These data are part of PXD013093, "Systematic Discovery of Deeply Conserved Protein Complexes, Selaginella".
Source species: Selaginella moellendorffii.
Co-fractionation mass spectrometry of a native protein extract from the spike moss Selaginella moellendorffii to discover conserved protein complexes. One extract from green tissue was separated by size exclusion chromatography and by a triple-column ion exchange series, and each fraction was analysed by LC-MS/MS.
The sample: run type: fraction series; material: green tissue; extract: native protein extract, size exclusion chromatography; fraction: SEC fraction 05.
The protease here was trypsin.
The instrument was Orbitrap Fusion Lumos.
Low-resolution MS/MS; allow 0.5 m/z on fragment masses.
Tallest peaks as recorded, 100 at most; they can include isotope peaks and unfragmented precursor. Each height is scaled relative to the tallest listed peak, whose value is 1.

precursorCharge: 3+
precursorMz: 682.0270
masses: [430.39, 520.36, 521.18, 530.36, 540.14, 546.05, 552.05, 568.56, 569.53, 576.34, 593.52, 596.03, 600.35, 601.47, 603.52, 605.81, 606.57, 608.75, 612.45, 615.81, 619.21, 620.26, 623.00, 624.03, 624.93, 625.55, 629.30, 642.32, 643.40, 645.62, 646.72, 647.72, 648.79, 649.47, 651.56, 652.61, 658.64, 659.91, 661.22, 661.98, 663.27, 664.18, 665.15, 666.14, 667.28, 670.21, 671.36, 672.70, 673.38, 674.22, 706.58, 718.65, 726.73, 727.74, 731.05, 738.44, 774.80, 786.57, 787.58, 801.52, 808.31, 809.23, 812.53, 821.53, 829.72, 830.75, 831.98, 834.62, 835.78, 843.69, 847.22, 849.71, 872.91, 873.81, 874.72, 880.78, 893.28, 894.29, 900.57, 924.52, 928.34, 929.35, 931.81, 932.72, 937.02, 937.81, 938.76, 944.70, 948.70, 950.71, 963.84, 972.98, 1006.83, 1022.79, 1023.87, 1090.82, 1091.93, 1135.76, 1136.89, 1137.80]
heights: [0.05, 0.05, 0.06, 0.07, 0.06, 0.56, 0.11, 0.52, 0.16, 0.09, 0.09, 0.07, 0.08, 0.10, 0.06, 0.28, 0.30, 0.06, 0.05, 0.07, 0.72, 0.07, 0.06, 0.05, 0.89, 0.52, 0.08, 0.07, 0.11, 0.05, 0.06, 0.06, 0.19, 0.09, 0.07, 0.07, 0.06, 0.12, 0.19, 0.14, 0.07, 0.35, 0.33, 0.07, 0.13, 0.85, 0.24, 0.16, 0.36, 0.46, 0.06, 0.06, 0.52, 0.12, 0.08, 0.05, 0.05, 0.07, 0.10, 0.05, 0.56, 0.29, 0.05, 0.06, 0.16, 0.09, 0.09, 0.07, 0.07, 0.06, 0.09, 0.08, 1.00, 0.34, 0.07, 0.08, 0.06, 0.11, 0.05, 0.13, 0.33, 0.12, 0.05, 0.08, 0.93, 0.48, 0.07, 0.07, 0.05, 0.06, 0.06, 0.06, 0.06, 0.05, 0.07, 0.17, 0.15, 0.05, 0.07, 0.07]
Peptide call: TAQEYLQGNPLWLFHVK
Probability correct: 99%
Formula: C97H142N24O25
Calculated mass: 2043.0578 Da
Share of listed intensity explained: 26%
Cleavages seen: 9 of 16
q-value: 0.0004
What each peak is:
* 530.36 = y(4)
* 552.05 = b(10)++
* 605.81 = y(10)++
* 624.93 = y(15)+++
* 643.40 = y(5)
* 670.21 = y(11)++
* 726.73 = y(12)++
* 808.31 = y(13)++
* 872.91 = y(14)++
* 924.52 = y(7)-H2O